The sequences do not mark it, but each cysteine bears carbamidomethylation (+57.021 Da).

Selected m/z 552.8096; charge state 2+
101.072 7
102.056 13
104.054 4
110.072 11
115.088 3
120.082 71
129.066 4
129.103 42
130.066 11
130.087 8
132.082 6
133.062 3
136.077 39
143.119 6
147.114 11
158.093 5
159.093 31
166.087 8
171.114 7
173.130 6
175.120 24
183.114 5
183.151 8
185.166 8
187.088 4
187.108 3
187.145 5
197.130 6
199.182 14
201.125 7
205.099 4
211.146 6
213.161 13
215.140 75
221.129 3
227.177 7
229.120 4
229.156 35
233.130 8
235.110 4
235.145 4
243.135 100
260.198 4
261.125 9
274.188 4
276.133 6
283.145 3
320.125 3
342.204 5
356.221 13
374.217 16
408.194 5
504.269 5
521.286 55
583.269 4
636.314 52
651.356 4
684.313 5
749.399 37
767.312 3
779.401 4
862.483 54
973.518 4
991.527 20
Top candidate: IELLDFGAAR
ID confidence: confident
PTMs: none
Elemental formula: C50H81N13O15
Backbone bonds with an ion: 7 of 9
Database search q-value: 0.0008
Order not shown by the fragments: G7-A9
What each peak is:
y(1) 175.120
y(4) 374.217
y(5) 521.286
y(6) 636.314
y(7) 749.399
y(8) 862.483
y(9) 991.527
b(2) 243.135
b(3) 356.221
y(1)-NH3 158.093
y(9)-H2O 973.518
a(2) 215.140
internal-GA-CO 101.072
internal-GA 129.066
internal-LL-CO 199.182
internal-LD-CO 201.125
internal-FG 205.099
internal-LL 227.177
internal-LD 229.120
internal-FGA 276.133
internal-DFG 320.125
internal-LLD 342.204
imm. E 102.056
imm. F 120.082

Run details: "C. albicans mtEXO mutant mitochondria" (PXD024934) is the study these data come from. Sampled organism(s): Candida albicans. The sample: material: isolated mitochondria; extract: FASP trypsin digest. Digest: trypsin. Instrument = LTQ Orbitrap Elite; fragmentation = HCD.